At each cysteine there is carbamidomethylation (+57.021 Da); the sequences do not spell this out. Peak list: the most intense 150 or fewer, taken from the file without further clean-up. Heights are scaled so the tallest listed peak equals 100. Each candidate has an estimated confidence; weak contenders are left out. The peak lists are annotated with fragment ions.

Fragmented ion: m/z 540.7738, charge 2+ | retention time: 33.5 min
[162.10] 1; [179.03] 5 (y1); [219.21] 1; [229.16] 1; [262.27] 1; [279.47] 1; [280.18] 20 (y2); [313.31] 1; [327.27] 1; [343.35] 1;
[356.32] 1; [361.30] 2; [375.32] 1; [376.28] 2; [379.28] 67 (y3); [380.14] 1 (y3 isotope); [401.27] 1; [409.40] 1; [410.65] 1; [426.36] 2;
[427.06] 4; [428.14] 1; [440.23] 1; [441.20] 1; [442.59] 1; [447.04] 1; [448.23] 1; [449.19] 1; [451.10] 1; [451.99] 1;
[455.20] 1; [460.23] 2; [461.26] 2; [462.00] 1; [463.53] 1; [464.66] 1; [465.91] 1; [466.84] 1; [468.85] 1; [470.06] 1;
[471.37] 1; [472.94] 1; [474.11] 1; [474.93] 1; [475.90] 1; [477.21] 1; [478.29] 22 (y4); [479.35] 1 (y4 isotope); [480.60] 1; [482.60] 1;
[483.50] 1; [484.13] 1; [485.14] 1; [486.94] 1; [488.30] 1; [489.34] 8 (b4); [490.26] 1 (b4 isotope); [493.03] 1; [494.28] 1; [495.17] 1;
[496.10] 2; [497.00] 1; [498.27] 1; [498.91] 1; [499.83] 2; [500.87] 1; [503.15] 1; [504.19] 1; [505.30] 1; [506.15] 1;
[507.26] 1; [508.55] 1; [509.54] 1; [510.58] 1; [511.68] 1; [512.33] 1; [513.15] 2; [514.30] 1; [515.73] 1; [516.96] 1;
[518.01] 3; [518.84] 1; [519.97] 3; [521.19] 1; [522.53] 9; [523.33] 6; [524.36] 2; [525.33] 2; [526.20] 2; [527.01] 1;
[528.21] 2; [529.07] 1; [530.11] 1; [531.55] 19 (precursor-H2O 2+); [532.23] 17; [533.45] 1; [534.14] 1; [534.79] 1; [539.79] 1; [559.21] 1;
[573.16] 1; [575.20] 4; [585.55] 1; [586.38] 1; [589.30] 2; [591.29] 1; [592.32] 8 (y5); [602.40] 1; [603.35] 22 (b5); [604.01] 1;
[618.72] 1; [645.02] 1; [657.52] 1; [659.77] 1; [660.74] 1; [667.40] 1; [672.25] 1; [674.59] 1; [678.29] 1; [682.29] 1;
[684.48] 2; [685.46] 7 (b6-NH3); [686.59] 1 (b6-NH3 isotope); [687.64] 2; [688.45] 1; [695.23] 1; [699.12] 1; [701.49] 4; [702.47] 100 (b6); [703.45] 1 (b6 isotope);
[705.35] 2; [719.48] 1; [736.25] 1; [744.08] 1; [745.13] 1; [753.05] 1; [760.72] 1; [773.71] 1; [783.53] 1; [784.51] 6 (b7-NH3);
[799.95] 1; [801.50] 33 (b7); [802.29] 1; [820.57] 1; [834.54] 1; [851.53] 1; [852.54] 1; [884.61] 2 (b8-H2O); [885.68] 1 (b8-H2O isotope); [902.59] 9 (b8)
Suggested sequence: IDFLNVVTC (99%)
Modified residues: only the fixed ones; Mass error: +0.8 ppm; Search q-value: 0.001; Source protein: Netrin-G2 (NTNG2, Q96CW9); Peptide ends: one end was not made by the enzyme; Order taken from the database: I1-L4

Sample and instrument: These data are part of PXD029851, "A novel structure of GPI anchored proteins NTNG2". Source species: Homo sapiens. The study examines which ethanolamine-phosphate on the GPI glycan (on the second or third mannose) bridges the GPI-anchored protein NTNG2. HA-tagged NTNG2 expressed in Expi293F cells was released by PI-PLC, purified, and its C-terminal GPI-linked peptide was characterised by LC-MS/MS. A single run is deposited. HA-NTNG2 expressed in Expi293F cells, released by PI-PLC, affinity-purified, SDS-PAGE, in-gel chymotrypsin digestion; nano reversed-phase C18 LC-MS/MS on LTQ Orbitrap Velos. The protease used was chymotrypsin. The peptides were measured on LTQ Orbitrap Velos. Expect fragment mass errors of up to 0.5 m/z.